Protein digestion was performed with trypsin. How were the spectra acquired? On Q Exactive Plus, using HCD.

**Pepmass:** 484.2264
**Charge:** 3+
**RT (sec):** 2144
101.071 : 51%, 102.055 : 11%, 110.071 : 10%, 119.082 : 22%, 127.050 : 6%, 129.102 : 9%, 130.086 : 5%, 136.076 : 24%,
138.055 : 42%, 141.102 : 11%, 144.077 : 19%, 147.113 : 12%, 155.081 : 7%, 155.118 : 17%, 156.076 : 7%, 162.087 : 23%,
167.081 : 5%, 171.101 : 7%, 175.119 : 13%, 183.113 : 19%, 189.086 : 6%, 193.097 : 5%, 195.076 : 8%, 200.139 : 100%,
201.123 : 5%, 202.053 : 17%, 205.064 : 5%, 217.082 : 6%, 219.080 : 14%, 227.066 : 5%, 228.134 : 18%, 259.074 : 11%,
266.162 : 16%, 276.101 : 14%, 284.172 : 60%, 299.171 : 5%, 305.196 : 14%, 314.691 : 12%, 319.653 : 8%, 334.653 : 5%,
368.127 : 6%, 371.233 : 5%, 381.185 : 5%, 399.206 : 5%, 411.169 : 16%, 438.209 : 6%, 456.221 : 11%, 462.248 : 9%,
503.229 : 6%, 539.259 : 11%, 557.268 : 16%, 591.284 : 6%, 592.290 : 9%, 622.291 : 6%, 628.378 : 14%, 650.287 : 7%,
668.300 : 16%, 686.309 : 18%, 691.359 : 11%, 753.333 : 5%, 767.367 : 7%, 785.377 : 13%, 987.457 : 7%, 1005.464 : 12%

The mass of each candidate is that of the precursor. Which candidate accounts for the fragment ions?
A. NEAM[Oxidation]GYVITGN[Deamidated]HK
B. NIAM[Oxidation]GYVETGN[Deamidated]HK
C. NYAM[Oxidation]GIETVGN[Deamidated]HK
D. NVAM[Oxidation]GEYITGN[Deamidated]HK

Option: B; peptide: NIAM[Oxidation]GYVETGN[Deamidated]HK. Matching b and y ions: 5 for A, 10 for B, 5 for C and 5 for D.

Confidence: firm
Peak labels: y1 at 147.113, y2 at 284.172, y4 at 456.221, y5 at 557.268, y6 at 686.309, y7 at 785.377, y9 at 1005.464, b2 at 228.134, b3 at 299.171, b5 at 503.229, y1-H2O at 129.102, y1-NH3 at 130.086, y2-H2O at 266.162, y3-H2O at 381.185, y4-H2O at 438.209, y5-H2O at 539.259, y6-H2O at 668.300, y6-H2O++ at 334.653, y7-H2O at 767.367, y9-H2O at 987.457, a2 at 200.139, internal M[Oxidation]G at 205.064, internal AM[Oxidation] at 219.080, internal AM[Oxidation]G at 276.101, internal M[Oxidation]GY at 368.127, imm. E at 102.055, imm. H at 110.071, imm. Y at 136.076